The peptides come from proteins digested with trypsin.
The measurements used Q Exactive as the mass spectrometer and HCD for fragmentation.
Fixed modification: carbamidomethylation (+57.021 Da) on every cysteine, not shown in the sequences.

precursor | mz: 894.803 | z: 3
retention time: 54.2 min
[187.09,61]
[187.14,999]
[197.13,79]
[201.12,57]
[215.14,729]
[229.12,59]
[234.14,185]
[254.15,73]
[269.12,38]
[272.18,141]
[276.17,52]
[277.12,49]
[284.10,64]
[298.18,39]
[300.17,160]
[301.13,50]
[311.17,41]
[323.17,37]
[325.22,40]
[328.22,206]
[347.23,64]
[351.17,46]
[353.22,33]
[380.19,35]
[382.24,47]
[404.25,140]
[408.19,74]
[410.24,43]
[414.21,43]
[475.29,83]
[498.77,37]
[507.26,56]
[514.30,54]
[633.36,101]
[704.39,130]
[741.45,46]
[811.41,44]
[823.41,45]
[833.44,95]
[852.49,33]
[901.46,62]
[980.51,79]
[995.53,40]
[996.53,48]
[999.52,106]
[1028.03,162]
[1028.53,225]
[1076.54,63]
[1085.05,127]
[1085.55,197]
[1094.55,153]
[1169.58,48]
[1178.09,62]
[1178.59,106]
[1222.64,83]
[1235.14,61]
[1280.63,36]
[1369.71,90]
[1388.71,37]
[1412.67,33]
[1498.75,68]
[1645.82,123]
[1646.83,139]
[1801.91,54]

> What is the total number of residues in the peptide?
25 residues long.

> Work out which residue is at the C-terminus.
It is lysine (K).

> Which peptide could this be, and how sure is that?
TILWNGPVGVFEFKNFEAGTAGISK
P(correct): 0.99

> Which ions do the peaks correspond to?
a2 = 187.14, b2-H2O = 197.13, internal-IS = 201.12, b2 = 215.14, y2 = 234.14, internal-GPV = 254.15, internal-NGP = 269.12, internal-LW-CO = 272.18, internal-FK = 276.17, internal-FE = 277.12, internal-LW = 300.17, internal-WN = 301.13, internal-GPVG = 311.17, b3 = 328.22, y3 = 347.23, internal-PVGV = 353.22, y4 = 404.25, internal-LWN = 414.21, y5 = 475.29, b4 = 514.30, y7 = 633.36, y8 = 704.39, y15 2+ = 823.41, y9 = 833.44, y17 2+ = 901.46, y10 = 980.51, y19 2+ = 999.52, y20 2+ = 1028.03, y20 2+ iso1 = 1028.53, y11-H2O = 1076.54, y21 2+ = 1085.05, y21 2+ iso1 = 1085.55, y11 = 1094.55, y22-NH3 2+ = 1169.58, y22 2+ = 1178.09, y22 2+ iso1 = 1178.59, y12 = 1222.64, y13 = 1369.71, y14 = 1498.75, y15 = 1645.82, y15 iso1 = 1646.83, y17 = 1801.91

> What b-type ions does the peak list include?
b2, b3 and b4.